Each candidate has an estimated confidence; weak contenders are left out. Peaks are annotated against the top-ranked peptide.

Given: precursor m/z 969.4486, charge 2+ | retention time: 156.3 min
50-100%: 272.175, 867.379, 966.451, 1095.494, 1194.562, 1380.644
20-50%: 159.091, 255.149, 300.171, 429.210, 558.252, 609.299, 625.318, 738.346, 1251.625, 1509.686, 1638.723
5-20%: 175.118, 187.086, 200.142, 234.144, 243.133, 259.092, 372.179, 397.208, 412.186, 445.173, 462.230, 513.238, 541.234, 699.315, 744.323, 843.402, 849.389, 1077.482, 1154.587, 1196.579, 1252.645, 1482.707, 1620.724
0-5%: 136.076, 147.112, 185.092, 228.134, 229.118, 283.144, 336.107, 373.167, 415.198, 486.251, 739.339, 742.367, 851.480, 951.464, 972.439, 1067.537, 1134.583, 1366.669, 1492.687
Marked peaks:
mz,ion
175.118,y1
462.230,y4
609.299,y5
738.346,y6
867.379,y7
966.451,y8
1095.494,y9
1194.562,y10
1380.644,y11
1509.686,y12
1638.723,y13
300.171,b2
429.210,b3
558.252,b4
843.402,b6
972.439,b7
1077.482,y9-H2O
1620.724,y13-H2O
272.175,a2
229.118,int(VE)
243.133,int(LE)
259.092,int(EE)
372.179,int(LEE)
415.198,int(EWV)
445.173,int(EEW)
159.091,Imm-W
Best candidate: WLEEWVEVEEFGTER 99%
Formula: C89H124N20O29; Monoisotopic mass: 1936.8843 Da; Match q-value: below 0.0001; Taxon: Saccharomyces cerevisiae; Neutral mass: 1936.883 Da; Stretches of unproven order: W1-L2, G12-E14

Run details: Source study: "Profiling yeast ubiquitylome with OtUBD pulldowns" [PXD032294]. organism=Saccharomyces cerevisiae. Proteolysis was carried out with trypsin. Instrument: Q Exactive.